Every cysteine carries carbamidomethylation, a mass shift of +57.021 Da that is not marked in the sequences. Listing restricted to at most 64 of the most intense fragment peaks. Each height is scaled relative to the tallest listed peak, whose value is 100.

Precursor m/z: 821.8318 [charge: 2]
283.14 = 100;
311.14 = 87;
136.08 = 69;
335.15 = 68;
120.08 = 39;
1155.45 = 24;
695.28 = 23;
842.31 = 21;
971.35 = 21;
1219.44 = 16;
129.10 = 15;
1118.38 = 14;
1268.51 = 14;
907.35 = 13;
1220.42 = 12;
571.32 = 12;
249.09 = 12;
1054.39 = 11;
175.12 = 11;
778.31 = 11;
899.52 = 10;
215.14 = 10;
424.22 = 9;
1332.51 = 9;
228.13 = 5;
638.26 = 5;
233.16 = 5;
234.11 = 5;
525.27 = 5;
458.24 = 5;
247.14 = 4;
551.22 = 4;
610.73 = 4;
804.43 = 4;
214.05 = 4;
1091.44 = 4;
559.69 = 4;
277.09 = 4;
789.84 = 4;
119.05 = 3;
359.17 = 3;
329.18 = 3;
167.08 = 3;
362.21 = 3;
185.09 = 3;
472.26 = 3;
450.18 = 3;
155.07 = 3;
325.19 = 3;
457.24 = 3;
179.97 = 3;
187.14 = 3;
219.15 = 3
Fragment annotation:
y1 +R	175.12
y2 +C	335.15
y3 +D	450.18
y4 +T	551.22
y5 +S	638.26
y6 +G	695.28
y7 +M(ox)	842.31
y8 +E	971.35
y9 +M(ox)	1118.38
y9^2+	559.69
y10 +T	1219.44
y11 +L	1332.51
b2 +YF	311.14
b3 +L	424.22
b4 +T	525.27
y7-64	778.31
y8-64	907.35
y9-64	1054.39
a2	283.14
p-64^2+	789.84
internal LT-28	187.14
internal LT	215.14
internal TM(ox)	249.09
internal M(ox)E	277.09
internal FLT	362.21
immonium F	120.08
immonium Y	136.08
Candidate: YFLTM(ox)EM(ox)GSTDCR
Est. probability: 0.99
Monoisotopic mass: 1641.6473 Da | Mass error: +1.1 ppm | Backbone bonds with an ion: 11 of 12 | From protein: Cystatin-M (CST6, Q15828) | Protein's organism: Homo sapiens | Observed mass: 1641.649 Da

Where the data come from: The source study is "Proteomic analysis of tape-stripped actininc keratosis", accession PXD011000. Species of origin: Homo sapiens. The sample: material: skin stratum corneum (tape strip); clinical group: normal skin. The digest was prepared with trypsin. Spectra from Q Exactive, fragmentation method HCD.